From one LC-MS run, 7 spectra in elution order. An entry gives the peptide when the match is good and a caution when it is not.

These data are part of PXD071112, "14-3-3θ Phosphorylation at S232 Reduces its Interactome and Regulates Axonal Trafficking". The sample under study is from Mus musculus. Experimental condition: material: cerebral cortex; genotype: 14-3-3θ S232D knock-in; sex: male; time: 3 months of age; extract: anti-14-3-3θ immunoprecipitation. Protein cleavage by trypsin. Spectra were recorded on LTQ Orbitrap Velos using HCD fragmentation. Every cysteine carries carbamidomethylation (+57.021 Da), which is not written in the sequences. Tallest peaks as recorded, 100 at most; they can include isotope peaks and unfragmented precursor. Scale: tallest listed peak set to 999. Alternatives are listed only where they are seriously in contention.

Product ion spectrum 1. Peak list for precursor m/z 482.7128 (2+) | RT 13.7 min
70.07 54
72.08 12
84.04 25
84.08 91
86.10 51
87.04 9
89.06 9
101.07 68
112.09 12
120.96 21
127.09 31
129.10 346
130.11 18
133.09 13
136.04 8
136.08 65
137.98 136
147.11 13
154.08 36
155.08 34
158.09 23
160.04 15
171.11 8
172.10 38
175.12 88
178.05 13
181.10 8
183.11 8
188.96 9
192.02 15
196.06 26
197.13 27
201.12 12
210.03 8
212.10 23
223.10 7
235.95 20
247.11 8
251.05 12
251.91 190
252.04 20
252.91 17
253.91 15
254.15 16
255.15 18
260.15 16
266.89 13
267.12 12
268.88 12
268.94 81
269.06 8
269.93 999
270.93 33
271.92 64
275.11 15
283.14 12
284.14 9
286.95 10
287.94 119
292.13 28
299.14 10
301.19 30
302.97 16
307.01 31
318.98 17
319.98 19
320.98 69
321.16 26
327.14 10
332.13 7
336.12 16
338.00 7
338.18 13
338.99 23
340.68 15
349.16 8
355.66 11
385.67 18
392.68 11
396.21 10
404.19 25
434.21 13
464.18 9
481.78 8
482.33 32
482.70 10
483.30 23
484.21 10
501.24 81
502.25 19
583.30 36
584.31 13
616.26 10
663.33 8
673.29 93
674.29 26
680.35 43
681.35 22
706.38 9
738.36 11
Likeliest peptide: M[Dioxidation]KGDYYR, uncertain
Observed mass: 963.411 Da
Ion assignments: y5 at 673.29; imm(K-NH3) at 84.08; y1 at 175.12; y3 at 501.24; imm(Y) at 136.08; b2 at 292.13; y5 isotope at 674.29; a3 at 321.16; y1-NH3 at 158.09; y3 isotope at 502.25; b2-NH3 at 275.11; y2 at 338.18; imm(R-NH3) at 112.09; y6-NH3 2+ at 392.68; y4 at 616.26; b4 at 464.18; a1 at 136.04; b3 at 349.16

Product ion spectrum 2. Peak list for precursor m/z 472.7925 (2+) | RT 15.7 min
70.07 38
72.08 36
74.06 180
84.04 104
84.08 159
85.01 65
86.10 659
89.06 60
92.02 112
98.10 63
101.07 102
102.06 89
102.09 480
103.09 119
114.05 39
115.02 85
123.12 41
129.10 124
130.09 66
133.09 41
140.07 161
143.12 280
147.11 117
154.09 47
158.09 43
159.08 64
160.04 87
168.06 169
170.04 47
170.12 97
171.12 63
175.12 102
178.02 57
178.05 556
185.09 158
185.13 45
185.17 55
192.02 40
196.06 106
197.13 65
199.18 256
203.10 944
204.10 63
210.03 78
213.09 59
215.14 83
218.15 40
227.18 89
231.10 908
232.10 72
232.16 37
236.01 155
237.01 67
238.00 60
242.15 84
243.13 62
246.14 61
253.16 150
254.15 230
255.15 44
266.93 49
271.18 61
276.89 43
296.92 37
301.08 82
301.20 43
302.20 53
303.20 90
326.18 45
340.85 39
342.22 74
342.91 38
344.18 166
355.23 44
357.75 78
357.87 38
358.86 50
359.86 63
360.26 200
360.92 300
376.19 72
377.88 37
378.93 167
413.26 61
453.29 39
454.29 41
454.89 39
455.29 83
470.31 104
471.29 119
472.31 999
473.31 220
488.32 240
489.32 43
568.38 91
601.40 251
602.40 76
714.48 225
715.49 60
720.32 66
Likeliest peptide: TELIQK[Methyl]AK, probable
Share of listed intensity explained: 40%
Backbone bonds with an ion: 6 of 7
From protein: 14-3-3 protein theta (Ywhaq, P68254)
Taxon: Mus musculus
Observed mass: 943.570 Da
Stretches of unproven order: T1-E2
Ion assignments: a2 at 203.10; b2 at 231.10; imm(L/I) at 86.10; y5 at 601.40; y4 at 488.32; y6 at 714.48; y3 at 360.26; a1 at 74.06; b3 at 344.18; imm(K-NH3) at 84.08; y1-H2O at 129.10; y1 at 147.11; imm(E-H2O) at 84.04; imm(Q) at 101.07; imm(E) at 102.06; int. IQK[Methyl]A at 455.29; y6 2+ at 357.75; y5 isotope at 602.40; b2 isotope at 232.10; y1-NH3 at 130.09; a2 isotope at 204.10; y7-H2O 2+ at 413.26; y6 isotope at 715.49; b2-H2O at 213.09; b3-H2O at 326.18; int. LIQ at 355.23; y5 2+ at 301.20; y2 at 218.15

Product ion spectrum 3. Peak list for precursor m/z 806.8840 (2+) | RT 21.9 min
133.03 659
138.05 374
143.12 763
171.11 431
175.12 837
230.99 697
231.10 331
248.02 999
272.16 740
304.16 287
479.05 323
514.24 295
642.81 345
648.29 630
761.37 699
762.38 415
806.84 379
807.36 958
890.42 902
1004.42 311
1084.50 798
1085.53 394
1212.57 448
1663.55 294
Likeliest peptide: AVTEQGHELSNE[Methyl]ER, favoured; alternatively AVTEQGHELSNEE[Methyl]R, outside chance
The doubt is over which residue is modified.
From protein: 14-3-3 protein beta/alpha (Ywhab, Q9CQV8)
Taxon: Mus musculus
Observed mass: 1611.753 Da
Ion assignments (best match): y7 at 890.42; y1 at 175.12; y9 at 1084.50; a2 at 143.12; b3 at 272.16; y6 at 761.37; y5 at 648.29; b2 at 171.11; y6 isotope at 762.38; int. TE at 231.10; y8 2+ at 514.24; y2 at 304.16

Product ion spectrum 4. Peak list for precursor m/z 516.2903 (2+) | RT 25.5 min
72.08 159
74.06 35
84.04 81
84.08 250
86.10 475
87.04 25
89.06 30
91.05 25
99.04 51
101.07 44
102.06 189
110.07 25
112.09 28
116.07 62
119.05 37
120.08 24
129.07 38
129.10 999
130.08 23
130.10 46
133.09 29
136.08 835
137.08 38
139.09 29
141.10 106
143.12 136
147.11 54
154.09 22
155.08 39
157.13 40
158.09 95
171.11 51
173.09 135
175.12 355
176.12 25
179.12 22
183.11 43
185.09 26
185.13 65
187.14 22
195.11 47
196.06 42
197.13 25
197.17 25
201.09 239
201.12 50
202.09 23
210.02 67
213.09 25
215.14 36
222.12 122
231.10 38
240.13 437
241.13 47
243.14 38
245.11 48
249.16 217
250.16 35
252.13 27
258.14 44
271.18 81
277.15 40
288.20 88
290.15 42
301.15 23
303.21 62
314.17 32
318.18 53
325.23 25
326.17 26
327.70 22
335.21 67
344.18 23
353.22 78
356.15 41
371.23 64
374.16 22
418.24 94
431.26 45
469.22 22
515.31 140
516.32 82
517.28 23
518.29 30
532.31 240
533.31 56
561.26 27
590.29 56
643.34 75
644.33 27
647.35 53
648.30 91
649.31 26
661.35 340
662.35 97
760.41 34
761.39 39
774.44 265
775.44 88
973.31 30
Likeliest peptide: EKIETE[Methyl]LR, probable
Share of listed intensity explained: 39%
Backbone bonds with an ion: 6 of 7
Observed mass: 1030.566 Da
Stretches of unproven order: E1-K2
Ion assignments: imm(L/I) at 86.10; b2-H2O at 240.13; y1 at 175.12; y5 at 661.35; y6 at 774.44; imm(K-NH3) at 84.08; y4 at 532.31; a1 at 102.06; y5 isotope at 662.35; y1-NH3 at 158.09; y2 at 288.20; y6 isotope at 775.44; y2-NH3 at 271.18; imm(E-H2O) at 84.04; b3-H2O at 353.22; y5-H2O at 643.34; b3 at 371.23; y3 at 431.26; b2 at 258.14; int. ETE[Methyl]-H2O at 356.15; imm(T) at 74.06; imm(R-NH3) at 112.09; y5-H2O isotope at 644.33; y1 isotope at 176.12; int. ETE[Methyl] at 374.16

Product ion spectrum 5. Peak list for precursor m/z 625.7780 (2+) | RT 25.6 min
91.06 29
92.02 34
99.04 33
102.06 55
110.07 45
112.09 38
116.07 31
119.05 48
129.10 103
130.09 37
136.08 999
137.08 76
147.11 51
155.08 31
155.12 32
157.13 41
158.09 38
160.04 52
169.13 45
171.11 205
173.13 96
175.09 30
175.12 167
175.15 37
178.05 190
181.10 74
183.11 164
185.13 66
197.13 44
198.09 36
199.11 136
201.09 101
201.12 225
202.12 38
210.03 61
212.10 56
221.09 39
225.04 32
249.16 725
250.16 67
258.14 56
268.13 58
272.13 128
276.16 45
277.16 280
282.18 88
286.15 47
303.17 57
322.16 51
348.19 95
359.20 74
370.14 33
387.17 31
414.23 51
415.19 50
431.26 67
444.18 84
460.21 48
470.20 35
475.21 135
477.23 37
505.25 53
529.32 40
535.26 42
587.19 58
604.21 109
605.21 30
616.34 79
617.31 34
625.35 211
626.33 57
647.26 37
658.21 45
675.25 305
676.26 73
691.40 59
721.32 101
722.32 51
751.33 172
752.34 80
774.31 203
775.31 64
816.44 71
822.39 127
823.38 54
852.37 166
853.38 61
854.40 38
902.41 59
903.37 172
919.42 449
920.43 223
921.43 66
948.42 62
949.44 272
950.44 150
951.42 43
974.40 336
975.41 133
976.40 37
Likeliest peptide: YLAEVACGDD[Dehydrated]R, probable
Share of listed intensity explained: 46%
Backbone bonds with an ion: 8 of 10
From protein: 14-3-3 protein theta (Ywhaq, P68254)
Taxon: Mus musculus
Observed mass: 1249.541 Da
Stretches of unproven order: Y1-L2, G8-D9
Ion assignments: imm(Y) at 136.08; a2 at 249.16; y9 at 974.40; y6 at 675.25; b2 at 277.16; int. VA at 171.11; y7 at 774.31; y8 at 903.37; y1 at 175.12; y9 isotope at 975.41; y2 at 272.13; y5 at 604.21; int. AE at 201.09; b3 at 348.19; y4 at 444.18; imm(Y) isotope at 137.08; y6 isotope at 676.26; a2 isotope at 250.16; int. LA at 185.13; y7 isotope at 775.31; y5-NH3 at 587.19; imm(E) at 102.06; y6-NH3 at 658.21; int. LA-CO at 157.13; imm(R-NH3) at 112.09; y1-NH3 at 158.09; b4 at 477.23; y3-NH3 at 370.14; y5 isotope at 605.21

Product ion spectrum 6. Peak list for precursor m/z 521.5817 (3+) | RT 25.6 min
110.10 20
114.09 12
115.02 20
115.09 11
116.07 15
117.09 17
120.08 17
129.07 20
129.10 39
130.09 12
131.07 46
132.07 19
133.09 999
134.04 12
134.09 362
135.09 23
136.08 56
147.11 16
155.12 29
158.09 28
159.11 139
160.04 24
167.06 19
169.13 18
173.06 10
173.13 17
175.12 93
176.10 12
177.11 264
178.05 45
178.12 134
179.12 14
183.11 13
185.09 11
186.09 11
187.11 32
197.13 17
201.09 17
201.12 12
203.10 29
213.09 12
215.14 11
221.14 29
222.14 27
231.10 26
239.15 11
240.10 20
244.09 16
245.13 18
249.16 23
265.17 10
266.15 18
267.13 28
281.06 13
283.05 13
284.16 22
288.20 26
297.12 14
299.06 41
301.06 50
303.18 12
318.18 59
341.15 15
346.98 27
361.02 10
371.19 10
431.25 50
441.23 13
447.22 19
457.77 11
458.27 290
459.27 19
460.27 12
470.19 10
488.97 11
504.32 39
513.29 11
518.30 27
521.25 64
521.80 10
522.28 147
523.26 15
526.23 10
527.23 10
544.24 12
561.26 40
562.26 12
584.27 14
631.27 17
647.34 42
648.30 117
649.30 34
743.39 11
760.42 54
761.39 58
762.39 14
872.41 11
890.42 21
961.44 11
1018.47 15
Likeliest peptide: SVTEQGAELSNEE[Methyl]R, probable
Share of listed intensity explained: 17%
Backbone bonds with an ion: 10 of 13
Observed mass: 1561.723 Da
Stretches of unproven order: S1-V2, T3-Q5
Ion assignments: a2 at 159.11; y5 at 648.30; y1 at 175.12; y2 at 318.18; y6 at 761.39; y4 at 561.26; y5 isotope at 649.30; b2 at 187.11; y1-NH3 at 158.09; y7 at 890.42; y3 at 447.22; y5-NH3 at 631.27; y9 at 1018.47; b6-H2O at 584.27; y6 isotope at 762.39; y4 isotope at 562.26; y4-NH3 at 544.24; y7-H2O at 872.41; y8 at 961.44

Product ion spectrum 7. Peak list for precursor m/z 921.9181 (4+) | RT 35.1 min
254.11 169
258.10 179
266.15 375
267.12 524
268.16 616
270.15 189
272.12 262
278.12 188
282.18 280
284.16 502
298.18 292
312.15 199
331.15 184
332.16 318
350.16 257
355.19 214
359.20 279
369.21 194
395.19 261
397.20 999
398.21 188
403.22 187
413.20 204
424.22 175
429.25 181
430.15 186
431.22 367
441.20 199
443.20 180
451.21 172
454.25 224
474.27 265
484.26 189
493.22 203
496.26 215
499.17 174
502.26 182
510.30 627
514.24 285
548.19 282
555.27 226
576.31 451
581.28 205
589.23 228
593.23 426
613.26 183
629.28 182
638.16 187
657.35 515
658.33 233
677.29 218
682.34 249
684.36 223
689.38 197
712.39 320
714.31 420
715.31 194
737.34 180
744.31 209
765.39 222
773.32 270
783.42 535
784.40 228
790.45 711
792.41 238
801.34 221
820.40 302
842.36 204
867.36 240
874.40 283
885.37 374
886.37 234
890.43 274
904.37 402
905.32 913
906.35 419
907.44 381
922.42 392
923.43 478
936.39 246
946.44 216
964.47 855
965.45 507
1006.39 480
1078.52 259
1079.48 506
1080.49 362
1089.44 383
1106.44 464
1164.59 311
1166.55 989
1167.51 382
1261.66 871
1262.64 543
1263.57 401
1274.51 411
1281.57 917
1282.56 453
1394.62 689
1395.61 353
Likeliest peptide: SGFHTVPGQPGCQDINECLRFGTCSQLCNNTK isolated at M+2, outside chance; alternatively SYPTYCHQKSFECLHPEIKFSHNGTCAAEGK isolated at M+1, outside chance
More than one sequence is compatible with the scan.
Observed mass: 3683.643 Da (M+2 peak)
Ion assignments (best match): y8 at 964.47; b25-H2O 2+ at 1394.62; y11 at 1282.56; b17-NH3 2+ at 904.37; b13 2+ at 677.29; y8-H2O at 946.44; y12 2+ at 715.31; b12 2+ at 613.26